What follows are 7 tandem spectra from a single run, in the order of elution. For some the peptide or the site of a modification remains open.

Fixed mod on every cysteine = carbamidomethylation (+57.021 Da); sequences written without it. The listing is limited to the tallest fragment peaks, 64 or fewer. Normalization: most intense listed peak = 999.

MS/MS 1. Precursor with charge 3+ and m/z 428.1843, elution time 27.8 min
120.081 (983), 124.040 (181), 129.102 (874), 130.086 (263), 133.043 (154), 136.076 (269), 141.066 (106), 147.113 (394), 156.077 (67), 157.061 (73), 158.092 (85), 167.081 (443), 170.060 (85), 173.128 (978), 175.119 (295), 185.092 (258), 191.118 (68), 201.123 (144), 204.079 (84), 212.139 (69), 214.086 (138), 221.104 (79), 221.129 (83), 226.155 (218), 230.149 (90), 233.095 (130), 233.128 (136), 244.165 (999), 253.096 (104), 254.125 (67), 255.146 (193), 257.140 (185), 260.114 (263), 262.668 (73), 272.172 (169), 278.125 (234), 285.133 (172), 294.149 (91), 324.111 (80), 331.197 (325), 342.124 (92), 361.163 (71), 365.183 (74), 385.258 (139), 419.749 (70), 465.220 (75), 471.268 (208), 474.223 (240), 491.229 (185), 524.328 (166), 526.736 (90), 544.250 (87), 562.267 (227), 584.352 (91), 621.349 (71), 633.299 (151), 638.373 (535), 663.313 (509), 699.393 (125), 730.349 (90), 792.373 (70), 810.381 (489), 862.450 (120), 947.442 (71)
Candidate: MGM(ox)HFTACSPK (0.50); or M(ox)GMHFTACSPK (0.50)
Same sequence; the site is what is uncertain.
Neutral mass: 1281.531 Da
What each peak is, assuming the first:
120.081 983 Imm-F
124.040 181 unassigned
129.102 874 y1-H2O
130.086 263 y1-NH3
133.043 154 Imm-C(cam)
136.076 269 unassigned
141.066 106 unassigned
147.113 394 y1
156.077 67 unassigned
157.061 73 unassigned
158.092 85 unassigned
167.081 443 unassigned
170.060 85 unassigned
173.128 978 unassigned
175.119 295 unassigned
185.092 258 unassigned
191.118 68 unassigned
201.123 144 unassigned
204.079 84 unassigned
212.139 69 unassigned
214.086 138 unassigned
221.104 79 unassigned
221.129 83 unassigned
226.155 218 y2-H2O
230.149 90 unassigned
233.095 130 unassigned
233.128 136 unassigned
244.165 999 y2
253.096 104 unassigned
254.125 67 unassigned
255.146 193 unassigned
257.140 185 unassigned
260.114 263 unassigned
262.668 73 unassigned
272.172 169 unassigned
278.125 234 unassigned
285.133 172 unassigned
294.149 91 unassigned
324.111 80 unassigned
331.197 325 y3
342.124 92 internal-GM(ox)H
361.163 71 unassigned
365.183 74 unassigned
385.258 139 unassigned
419.749 70 unassigned
465.220 75 y8-H2O++
471.268 208 unassigned
474.223 240 y8++
491.229 185 y4
524.328 166 unassigned
526.736 90 unassigned
544.250 87 y5-H2O
562.267 227 y5
584.352 91 unassigned
621.349 71 unassigned
633.299 151 unassigned
638.373 535 unassigned
663.313 509 y6
699.393 125 unassigned
730.349 90 unassigned
792.373 70 y7-H2O
810.381 489 y7
862.450 120 unassigned
947.442 71 y8

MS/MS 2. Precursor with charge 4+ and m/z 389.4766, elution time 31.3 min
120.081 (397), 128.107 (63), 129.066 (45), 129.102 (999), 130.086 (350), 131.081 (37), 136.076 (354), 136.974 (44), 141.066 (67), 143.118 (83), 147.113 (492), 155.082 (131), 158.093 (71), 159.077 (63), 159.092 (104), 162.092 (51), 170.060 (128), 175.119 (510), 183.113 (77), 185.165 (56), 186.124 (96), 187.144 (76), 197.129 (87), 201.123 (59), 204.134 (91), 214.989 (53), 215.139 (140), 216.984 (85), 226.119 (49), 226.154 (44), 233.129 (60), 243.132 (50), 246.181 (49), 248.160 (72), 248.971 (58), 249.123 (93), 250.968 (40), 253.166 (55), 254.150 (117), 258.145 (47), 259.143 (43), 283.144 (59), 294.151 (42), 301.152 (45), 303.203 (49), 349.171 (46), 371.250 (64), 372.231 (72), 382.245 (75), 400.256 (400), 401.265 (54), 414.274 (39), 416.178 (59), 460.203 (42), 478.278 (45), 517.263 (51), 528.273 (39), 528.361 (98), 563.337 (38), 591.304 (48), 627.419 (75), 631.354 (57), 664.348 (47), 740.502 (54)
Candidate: LDGKDSAQIVKPGVK (0.99)
Chemical formula: C68H119N19O22
Monoisotopic mass: 1553.8777 Da
Explained intensity: 40%
Neutral mass: 1553.877 Da
What each peak is:
120.081 397 unassigned
128.107 63 unassigned
129.066 45 unassigned
129.102 999 y1-H2O
130.086 350 y1-NH3
131.081 37 unassigned
136.076 354 unassigned
136.974 44 unassigned
141.066 67 unassigned
143.118 83 unassigned
147.113 492 y1
155.082 131 unassigned
158.093 71 unassigned
159.077 63 unassigned
159.092 104 unassigned
162.092 51 unassigned
170.060 128 unassigned
175.119 510 unassigned
183.113 77 unassigned
185.165 56 unassigned
186.124 96 unassigned
187.144 76 unassigned
197.129 87 unassigned
201.123 59 a2
204.134 91 unassigned
214.989 53 unassigned
215.139 140 unassigned
216.984 85 unassigned
226.119 49 unassigned
226.154 44 unassigned
233.129 60 unassigned
243.132 50 unassigned
246.181 49 y2
248.160 72 unassigned
248.971 58 unassigned
249.123 93 unassigned
250.968 40 unassigned
253.166 55 unassigned
254.150 117 internal-PGV
258.145 47 a3
259.143 43 unassigned
283.144 59 unassigned
294.151 42 unassigned
301.152 45 internal-DGK
303.203 49 y3
349.171 46 unassigned
371.250 64 unassigned
372.231 72 unassigned
382.245 75 y4-H2O
400.256 400 y4
401.265 54 unassigned
414.274 39 unassigned
416.178 59 internal-DGKD
460.203 42 unassigned
478.278 45 unassigned
517.263 51 unassigned
528.273 39 unassigned
528.361 98 unassigned
563.337 38 unassigned
591.304 48 unassigned
627.419 75 y6
631.354 57 unassigned
664.348 47 unassigned
740.502 54 y7

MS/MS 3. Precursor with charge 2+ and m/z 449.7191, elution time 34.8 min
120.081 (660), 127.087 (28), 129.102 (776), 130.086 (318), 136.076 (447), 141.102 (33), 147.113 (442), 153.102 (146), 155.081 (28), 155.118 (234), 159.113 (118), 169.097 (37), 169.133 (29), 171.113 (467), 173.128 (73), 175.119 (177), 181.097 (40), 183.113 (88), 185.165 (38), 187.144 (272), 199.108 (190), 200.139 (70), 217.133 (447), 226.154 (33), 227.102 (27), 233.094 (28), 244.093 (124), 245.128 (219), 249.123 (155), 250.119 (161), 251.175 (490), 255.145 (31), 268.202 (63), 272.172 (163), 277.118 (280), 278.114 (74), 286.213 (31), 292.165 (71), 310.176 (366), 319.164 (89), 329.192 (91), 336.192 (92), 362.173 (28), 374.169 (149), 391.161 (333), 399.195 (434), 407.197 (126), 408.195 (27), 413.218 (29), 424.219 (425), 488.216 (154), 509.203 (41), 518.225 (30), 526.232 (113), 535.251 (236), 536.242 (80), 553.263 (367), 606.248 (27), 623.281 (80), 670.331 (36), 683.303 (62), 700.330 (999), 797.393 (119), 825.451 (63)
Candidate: TPFENYK (0.99)
Chemical formula: C42H59N9O13
Monoisotopic mass: 897.4232 Da
Explained intensity: 73%
Neutral mass: 897.424 Da
What each peak is:
120.081 660 Imm-F
127.087 28 unassigned
129.102 776 y1-H2O
130.086 318 y1-NH3
136.076 447 Imm-Y
141.102 33 unassigned
147.113 442 y1
153.102 146 unassigned
155.081 28 unassigned
155.118 234 unassigned
159.113 118 unassigned
169.097 37 unassigned
169.133 29 unassigned
171.113 467 a2
173.128 73 unassigned
175.119 177 unassigned
181.097 40 b2-H2O
183.113 88 unassigned
185.165 38 unassigned
187.144 272 unassigned
199.108 190 b2
200.139 70 unassigned
217.133 447 internal-PF-CO
226.154 33 unassigned
227.102 27 unassigned
233.094 28 unassigned
244.093 124 internal-EN
245.128 219 internal-PF
249.123 155 internal-FE-CO
250.119 161 internal-NY-CO
251.175 490 unassigned
255.145 31 unassigned
268.202 63 unassigned
272.172 163 unassigned
277.118 280 internal-FE
278.114 74 internal-NY
286.213 31 unassigned
292.165 71 y2-H2O
310.176 366 y2
319.164 89 unassigned
329.192 91 unassigned
336.192 92 unassigned
362.173 28 unassigned
374.169 149 internal-PFE
391.161 333 internal-FEN
399.195 434 y6++
407.197 126 y3-NH3
408.195 27 unassigned
413.218 29 unassigned
424.219 425 y3
488.216 154 internal-PFEN
509.203 41 unassigned
518.225 30 unassigned
526.232 113 unassigned
535.251 236 y4-H2O
536.242 80 unassigned
553.263 367 y4
606.248 27 unassigned
623.281 80 unassigned
670.331 36 unassigned
683.303 62 y5-NH3
700.330 999 y5
797.393 119 unassigned
825.451 63 unassigned

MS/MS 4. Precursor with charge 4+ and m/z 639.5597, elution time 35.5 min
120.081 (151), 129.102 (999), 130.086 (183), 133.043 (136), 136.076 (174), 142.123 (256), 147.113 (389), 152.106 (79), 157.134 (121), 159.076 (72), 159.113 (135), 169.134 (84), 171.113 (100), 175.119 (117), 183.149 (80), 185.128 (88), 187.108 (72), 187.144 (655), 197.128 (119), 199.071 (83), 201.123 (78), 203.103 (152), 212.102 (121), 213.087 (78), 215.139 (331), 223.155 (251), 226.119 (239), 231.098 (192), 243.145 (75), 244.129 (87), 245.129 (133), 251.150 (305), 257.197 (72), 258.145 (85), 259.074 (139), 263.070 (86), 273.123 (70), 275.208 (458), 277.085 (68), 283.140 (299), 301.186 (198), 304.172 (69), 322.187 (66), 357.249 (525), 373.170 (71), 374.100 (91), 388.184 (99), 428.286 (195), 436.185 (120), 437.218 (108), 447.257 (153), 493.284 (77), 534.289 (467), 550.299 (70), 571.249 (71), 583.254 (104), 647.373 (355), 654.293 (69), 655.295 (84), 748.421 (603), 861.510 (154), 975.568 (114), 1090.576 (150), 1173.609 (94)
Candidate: ITENKDGTGSSVEM(ox)DNLTLSGDKK (0.90)
Chemical formula: C103H175N29O44S
Monoisotopic mass: 2554.2068 Da
Explained intensity: 48%
Neutral mass: 2554.210 Da
What each peak is:
120.081 151 unassigned
129.102 999 y1-H2O
130.086 183 y1-NH3
133.043 136 unassigned
136.076 174 unassigned
142.123 256 unassigned
147.113 389 y1
152.106 79 unassigned
157.134 121 unassigned
159.076 72 unassigned
159.113 135 unassigned
169.134 84 unassigned
171.113 100 unassigned
175.119 117 unassigned
183.149 80 unassigned
185.128 88 unassigned
187.108 72 y3-NH3++
187.144 655 a2
197.128 119 b2-H2O
199.071 83 unassigned
201.123 78 unassigned
203.103 152 unassigned
212.102 121 unassigned
213.087 78 unassigned
215.139 331 b2
223.155 251 unassigned
226.119 239 unassigned
231.098 192 unassigned
243.145 75 unassigned
244.129 87 unassigned
245.129 133 unassigned
251.150 305 unassigned
257.197 72 y2-H2O
258.145 85 internal-LSG
259.074 139 unassigned
263.070 86 unassigned
273.123 70 unassigned
275.208 458 y2
277.085 68 unassigned
283.140 299 unassigned
301.186 198 unassigned
304.172 69 unassigned
322.187 66 unassigned
357.249 525 unassigned
373.170 71 internal-LSGD
374.100 91 unassigned
388.184 99 internal-SGDK
428.286 195 unassigned
436.185 120 unassigned
437.218 108 unassigned
447.257 153 y4
493.284 77 unassigned
534.289 467 y5
550.299 70 unassigned
571.249 71 unassigned
583.254 104 unassigned
647.373 355 y6
654.293 69 unassigned
655.295 84 unassigned
748.421 603 y7
861.510 154 y8
975.568 114 unassigned
1090.576 150 y10
1173.609 94 y11-CH4SO

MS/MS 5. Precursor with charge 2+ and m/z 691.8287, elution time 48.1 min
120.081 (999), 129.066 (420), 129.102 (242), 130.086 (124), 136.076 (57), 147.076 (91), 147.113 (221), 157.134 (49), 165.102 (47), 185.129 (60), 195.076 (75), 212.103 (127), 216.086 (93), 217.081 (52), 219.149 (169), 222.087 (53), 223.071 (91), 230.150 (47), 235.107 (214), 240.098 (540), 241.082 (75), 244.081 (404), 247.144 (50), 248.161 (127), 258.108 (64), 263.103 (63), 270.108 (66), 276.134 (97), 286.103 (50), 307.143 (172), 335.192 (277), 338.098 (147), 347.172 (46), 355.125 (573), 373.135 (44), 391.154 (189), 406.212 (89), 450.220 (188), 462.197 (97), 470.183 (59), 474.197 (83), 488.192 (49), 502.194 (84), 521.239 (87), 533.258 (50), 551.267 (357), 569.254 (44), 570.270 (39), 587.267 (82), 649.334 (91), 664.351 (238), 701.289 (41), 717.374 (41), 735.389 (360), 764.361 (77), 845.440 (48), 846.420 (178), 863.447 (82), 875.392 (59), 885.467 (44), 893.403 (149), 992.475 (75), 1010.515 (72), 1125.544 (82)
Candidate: EQDFQALTDSTK (0.99)
Chemical formula: C58H91N15O24
Monoisotopic mass: 1381.6361 Da
Explained intensity: 64%
Neutral mass: 1381.643 Da
What each peak is:
120.081 999 Imm-F
129.066 420 unassigned
129.102 242 y1-H2O
130.086 124 y1-NH3
136.076 57 unassigned
147.076 91 unassigned
147.113 221 y1
157.134 49 internal-AL-CO
165.102 47 unassigned
185.129 60 internal-AL
195.076 75 unassigned
212.103 127 unassigned
216.086 93 unassigned
217.081 52 internal-TD
219.149 169 unassigned
222.087 53 unassigned
223.071 91 unassigned
230.150 47 y2-H2O
235.107 214 internal-DF-CO
240.098 540 b2-H2O
241.082 75 b2-NH3
244.081 404 unassigned
247.144 50 unassigned
248.161 127 y2
258.108 64 b2
263.103 63 internal-DF
270.108 66 unassigned
276.134 97 internal-FQ
286.103 50 unassigned
307.143 172 unassigned
335.192 277 y3
338.098 147 unassigned
347.172 46 internal-FQA
355.125 573 b3-H2O
373.135 44 b3
391.154 189 unassigned
406.212 89 unassigned
450.220 188 y4
462.197 97 internal-DFQA
470.183 59 unassigned
474.197 83 unassigned
488.192 49 unassigned
502.194 84 b4-H2O
521.239 87 unassigned
533.258 50 y5-H2O
551.267 357 y5
569.254 44 unassigned
570.270 39 unassigned
587.267 82 unassigned
649.334 91 unassigned
664.351 238 y6
701.289 41 b6-H2O
717.374 41 y7-H2O
735.389 360 y7
764.361 77 unassigned
845.440 48 y8-H2O
846.420 178 y8-NH3
863.447 82 y8
875.392 59 unassigned
885.467 44 unassigned
893.403 149 unassigned
992.475 75 unassigned
1010.515 72 y9
1125.544 82 y10

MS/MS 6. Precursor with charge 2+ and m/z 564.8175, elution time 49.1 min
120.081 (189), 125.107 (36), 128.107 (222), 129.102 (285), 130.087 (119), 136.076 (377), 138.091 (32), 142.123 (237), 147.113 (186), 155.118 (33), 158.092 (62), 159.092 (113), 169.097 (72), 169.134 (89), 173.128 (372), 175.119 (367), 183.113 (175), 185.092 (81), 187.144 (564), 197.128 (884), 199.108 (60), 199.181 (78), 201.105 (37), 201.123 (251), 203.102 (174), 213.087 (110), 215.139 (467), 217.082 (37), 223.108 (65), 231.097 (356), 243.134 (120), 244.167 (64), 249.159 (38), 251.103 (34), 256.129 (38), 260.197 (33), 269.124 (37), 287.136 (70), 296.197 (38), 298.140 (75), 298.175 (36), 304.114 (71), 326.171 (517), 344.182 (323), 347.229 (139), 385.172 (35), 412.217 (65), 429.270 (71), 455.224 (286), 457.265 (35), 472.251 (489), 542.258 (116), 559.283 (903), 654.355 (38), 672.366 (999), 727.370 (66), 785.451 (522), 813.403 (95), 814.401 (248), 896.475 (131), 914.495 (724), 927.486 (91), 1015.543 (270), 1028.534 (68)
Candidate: ITEILSPAER (0.99)
Chemical formula: C49H85N13O17
Monoisotopic mass: 1127.6186 Da
Explained intensity: 75%
Neutral mass: 1127.620 Da
What each peak is:
120.081 189 unassigned
125.107 36 unassigned
128.107 222 unassigned
129.102 285 unassigned
130.087 119 unassigned
136.076 377 unassigned
138.091 32 unassigned
142.123 237 unassigned
147.113 186 unassigned
155.118 33 unassigned
158.092 62 y1-NH3
159.092 113 unassigned
169.097 72 internal-PA
169.134 89 unassigned
173.128 372 internal-LS-CO
175.119 367 y1
183.113 175 internal-LS-H2O
185.092 81 internal-SP
187.144 564 a2
197.128 884 b2-H2O
199.108 60 unassigned
199.181 78 unassigned
201.105 37 unassigned
201.123 251 internal-LS
203.102 174 internal-TE-CO
213.087 110 internal-TE-H2O
215.139 467 b2
217.082 37 unassigned
223.108 65 unassigned
231.097 356 internal-TE
243.134 120 internal-EI
244.167 64 unassigned
249.159 38 unassigned
251.103 34 unassigned
256.129 38 internal-SPA
260.197 33 unassigned
269.124 37 unassigned
287.136 70 y2-NH3
296.197 38 unassigned
298.140 75 internal-PAE
298.175 36 internal-LSP
304.114 71 unassigned
326.171 517 b3-H2O
344.182 323 b3
347.229 139 unassigned
385.172 35 internal-SPAE
412.217 65 unassigned
429.270 71 a4
455.224 286 y4-NH3
457.265 35 b4
472.251 489 y4
542.258 116 y5-NH3
559.283 903 y5
654.355 38 y6-H2O
672.366 999 y6
727.370 66 unassigned
785.451 522 y7
813.403 95 unassigned
814.401 248 unassigned
896.475 131 y8-H2O
914.495 724 y8
927.486 91 unassigned
1015.543 270 y9
1028.534 68 unassigned

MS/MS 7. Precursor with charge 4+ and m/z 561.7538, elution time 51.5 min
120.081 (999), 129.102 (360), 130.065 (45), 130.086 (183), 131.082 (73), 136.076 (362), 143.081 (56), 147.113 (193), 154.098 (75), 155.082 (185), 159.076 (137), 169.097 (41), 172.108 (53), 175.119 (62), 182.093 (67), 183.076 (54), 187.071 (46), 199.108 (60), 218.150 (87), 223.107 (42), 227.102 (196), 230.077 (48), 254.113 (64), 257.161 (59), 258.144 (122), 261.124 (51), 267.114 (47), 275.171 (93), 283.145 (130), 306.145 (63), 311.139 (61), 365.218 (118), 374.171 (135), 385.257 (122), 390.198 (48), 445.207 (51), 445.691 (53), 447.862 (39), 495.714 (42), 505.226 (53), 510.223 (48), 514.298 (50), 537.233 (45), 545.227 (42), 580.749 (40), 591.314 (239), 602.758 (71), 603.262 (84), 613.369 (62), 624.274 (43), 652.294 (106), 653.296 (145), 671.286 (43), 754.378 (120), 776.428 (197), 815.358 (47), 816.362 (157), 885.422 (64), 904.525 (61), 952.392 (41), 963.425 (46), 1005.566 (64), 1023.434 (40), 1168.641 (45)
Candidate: QAAAGENHEWQHMYPEFAK (0.90)
Chemical formula: C100H138N28O30S
Monoisotopic mass: 2242.9854 Da
Explained intensity: 60%
Neutral mass: 2242.986 Da
What each peak is:
120.081 999 Imm-F
129.102 360 y1-H2O
130.065 45 unassigned
130.086 183 y1-NH3
131.082 73 unassigned
136.076 362 Imm-Y
143.081 56 internal-AA
147.113 193 y1
154.098 75 unassigned
155.082 185 unassigned
159.076 137 internal-GE-CO
169.097 41 unassigned
172.108 53 a2
175.119 62 unassigned
182.093 67 b2-H2O
183.076 54 b2-NH3
187.071 46 internal-GE
199.108 60 internal-PE-CO
218.150 87 y2
223.107 42 unassigned
227.102 196 internal-PE
230.077 48 unassigned
254.113 64 b3-NH3
257.161 59 unassigned
258.144 122 unassigned
261.124 51 internal-YP
267.114 47 unassigned
275.171 93 unassigned
283.145 130 unassigned
306.145 63 unassigned
311.139 61 unassigned
365.218 118 y3
374.171 135 internal-PEF
385.257 122 unassigned
390.198 48 unassigned
445.207 51 internal-PEFA
445.691 53 b9-H2O++
447.862 39 unassigned
495.714 42 unassigned
505.226 53 unassigned
510.223 48 unassigned
514.298 50 unassigned
537.233 45 internal-YPEF
545.227 42 unassigned
580.749 40 unassigned
591.314 239 y5
602.758 71 b11-H2O++
603.262 84 b11-H2O++ isotope
613.369 62 unassigned
624.274 43 b7-H2O
652.294 106 unassigned
653.296 145 unassigned
671.286 43 b12-H2O++
754.378 120 y6
776.428 197 unassigned
815.358 47 unassigned
816.362 157 unassigned
885.422 64 y7
904.525 61 unassigned
952.392 41 unassigned
963.425 46 unassigned
1005.566 64 unassigned
1023.434 40 unassigned
1168.641 45 unassigned

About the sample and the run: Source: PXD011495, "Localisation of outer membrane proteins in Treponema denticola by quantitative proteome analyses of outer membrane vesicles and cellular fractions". The sample derives from Treponema denticola ATCC 35405. Sample conditions: strain: ATCC 35405. The enzyme used for digestion was trypsin. These spectra were measured on Q Exactive.